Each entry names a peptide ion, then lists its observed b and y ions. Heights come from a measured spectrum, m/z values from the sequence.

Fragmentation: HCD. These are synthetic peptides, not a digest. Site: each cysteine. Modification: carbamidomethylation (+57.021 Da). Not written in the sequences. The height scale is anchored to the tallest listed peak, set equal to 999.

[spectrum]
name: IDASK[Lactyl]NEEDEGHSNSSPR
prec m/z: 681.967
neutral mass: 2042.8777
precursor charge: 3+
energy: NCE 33
Ion m/z | relative abundance | ion
---: | ---: | ---:
175.119 | 84 | y1+
180.106 | 5 | y3++
229.118 | 999 | b2+
272.172 | 220 | y2+
300.155 | 206 | b3+
324.159 | 9 | y6++
359.204 | 203 | y3+
387.187 | 41 | b4+
392.688 | 119 | y7++
421.199 | 88 | y8++
446.236 | 173 | y4+
480.219 | 3 | b8++
485.720 | 129 | y9++
543.234 | 141 | y10++
560.279 | 249 | y5+
587.304 | 12 | b5+
607.755 | 200 | y11++
647.311 | 697 | y6+
672.277 | 255 | y12++
699.294 | 12 | b12++
701.346 | 12 | b6+
729.298 | 716 | y13++
784.370 | 263 | y7+
799.832 | 6 | b14++
829.356 | 336 | y14++
841.391 | 460 | y8+
872.872 | 358 | y15++
908.391 | 288 | y16++
935.390 | 9 | b17++
965.904 | 298 | y17++
970.434 | 325 | y9+
1085.461 | 332 | y10+
1214.503 | 296 | y11+
1343.546 | 167 | y12+
1457.589 | 227 | y13+
1657.705 | 7 | y14+

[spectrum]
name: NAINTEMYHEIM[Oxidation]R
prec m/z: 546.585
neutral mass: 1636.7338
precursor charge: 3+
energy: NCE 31
Ion m/z | relative abundance | ion
---: | ---: | ---:
175.119 | 369 | y1+
186.087 | 999 | b2+
299.171 | 297 | b3+
322.154 | 56 | y2+
351.174 | 150 | y5++
432.705 | 151 | y6++
435.238 | 51 | y3+
498.225 | 46 | y7++
562.747 | 118 | y8++
564.281 | 64 | y4+
602.259 | 49 | b10++
613.271 | 113 | y9++
670.292 | 459 | y10++
701.340 | 260 | y5+
726.834 | 151 | y11++
732.318 | 268 | b12++
762.353 | 46 | y12++
864.403 | 371 | y6+
937.408 | 14 | b8+
995.444 | 92 | y7+
1124.486 | 7 | y8+
1225.534 | 76 | y9+
1339.577 | 16 | y10+
1452.661 | 31 | y11+

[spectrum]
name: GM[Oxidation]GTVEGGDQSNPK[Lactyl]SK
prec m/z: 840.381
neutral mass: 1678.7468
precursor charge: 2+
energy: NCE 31
Ion m/z | relative abundance | ion
---: | ---: | ---:
147.113 | 339 | y1+
205.064 | 204 | b2+
234.145 | 138 | y2+
363.133 | 142 | b4+
462.202 | 119 | b5+
531.314 | 999 | y4+
591.244 | 394 | b6+
645.357 | 310 | y5+
732.389 | 613 | y6+
820.314 | 23 | b9+
860.447 | 333 | y7+
975.474 | 135 | y8+
1032.496 | 183 | y9+
1089.517 | 631 | y10+
1218.560 | 715 | y11+
1317.628 | 307 | y12+
1475.697 | 24 | y14+

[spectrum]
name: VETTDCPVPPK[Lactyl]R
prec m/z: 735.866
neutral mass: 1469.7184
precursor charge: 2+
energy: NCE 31
Ion m/z | relative abundance | ion
---: | ---: | ---:
175.119 | 367 | y1+
229.118 | 216 | b2+
375.235 | 28 | y2+
383.235 | 17 | y6++
472.288 | 62 | y3+
546.241 | 52 | b5+
569.341 | 999 | y4+
621.811 | 8 | y10++
668.409 | 29 | y5+
706.271 | 6 | b6+
765.462 | 524 | y6+
925.492 | 13 | y7+
1242.615 | 3 | y10+